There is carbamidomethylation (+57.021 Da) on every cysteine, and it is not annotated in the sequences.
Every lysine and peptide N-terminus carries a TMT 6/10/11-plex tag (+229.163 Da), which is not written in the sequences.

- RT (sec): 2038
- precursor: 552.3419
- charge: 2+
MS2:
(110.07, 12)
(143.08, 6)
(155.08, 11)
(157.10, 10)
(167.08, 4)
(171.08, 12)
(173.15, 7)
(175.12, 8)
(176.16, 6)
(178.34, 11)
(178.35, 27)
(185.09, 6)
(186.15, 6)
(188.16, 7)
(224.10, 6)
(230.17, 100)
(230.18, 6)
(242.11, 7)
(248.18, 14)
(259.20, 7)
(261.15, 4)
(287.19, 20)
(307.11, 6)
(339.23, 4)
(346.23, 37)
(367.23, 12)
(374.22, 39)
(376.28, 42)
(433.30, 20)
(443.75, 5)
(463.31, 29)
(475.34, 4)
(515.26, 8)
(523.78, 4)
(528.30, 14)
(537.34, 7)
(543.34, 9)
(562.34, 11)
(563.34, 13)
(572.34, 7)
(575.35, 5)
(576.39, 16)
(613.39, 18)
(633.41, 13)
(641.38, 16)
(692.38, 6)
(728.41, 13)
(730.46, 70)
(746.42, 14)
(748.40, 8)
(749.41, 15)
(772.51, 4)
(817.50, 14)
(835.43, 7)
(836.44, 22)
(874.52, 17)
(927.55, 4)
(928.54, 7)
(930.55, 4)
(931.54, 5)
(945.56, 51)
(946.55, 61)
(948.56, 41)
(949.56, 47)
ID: GSPGLSK
Posterior probability: 0.99
Modifications: only the fixed ones
Chemical formula: C43[13C]8H88N10[15N]2O14
Explained intensity: 45%
Precursor neutral mass: 1102.669 Da
Peaks accounted for: y1+ at 376.28, y2+ at 463.31, y3+ at 576.39, y4+ at 633.41, y5+ at 730.46, y6+ at 817.50, b1+ at 287.19, b2+ at 374.22, b4+ at 528.30, b5+ at 641.38, b6+ at 728.41, a1+ at 259.20, a2+ at 346.23, a5+ at 613.39, prec-H2O++ at 543.34, internal-SPG-H2O at 224.10, internal-SPG at 242.11, whole tag at 230.17

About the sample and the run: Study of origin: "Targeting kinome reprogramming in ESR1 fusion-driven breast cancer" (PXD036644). Species listed for the study: Homo sapiens and Mus musculus. Sample details: material: patient-derived xenograft tumor; clinical group: ER-positive breast cancer; fraction: 05. Protease: trypsin. These are HCD spectra acquired on LTQ Orbitrap.